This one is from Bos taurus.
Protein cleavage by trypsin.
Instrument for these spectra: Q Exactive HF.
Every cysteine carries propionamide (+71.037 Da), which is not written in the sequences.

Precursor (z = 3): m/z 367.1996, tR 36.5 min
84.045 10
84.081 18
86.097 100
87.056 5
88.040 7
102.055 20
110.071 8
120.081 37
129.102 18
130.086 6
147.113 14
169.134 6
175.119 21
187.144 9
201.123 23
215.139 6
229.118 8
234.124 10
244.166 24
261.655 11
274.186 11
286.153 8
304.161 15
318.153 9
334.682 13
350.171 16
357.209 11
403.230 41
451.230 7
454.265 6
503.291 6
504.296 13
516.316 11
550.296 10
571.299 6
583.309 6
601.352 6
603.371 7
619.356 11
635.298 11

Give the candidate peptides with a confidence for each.
AIHEVFEVR (prob. 98%)

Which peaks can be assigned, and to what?
y_1+ (175.12) | y_2+ (274.19) | y_3+ (403.23) | b_4+ (451.23) | b_5+ (550.30) | int. EV-CO (201.12) | int. EV (229.12) | E-H2O immonium (84.05) | L/I immonium (86.10) | E immonium (102.06) | H immonium (110.07) | F immonium (120.08)

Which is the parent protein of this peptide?
Ras-related GTP-binding protein (RRAGD, A0A3Q1MVT8), residues 415 to 423.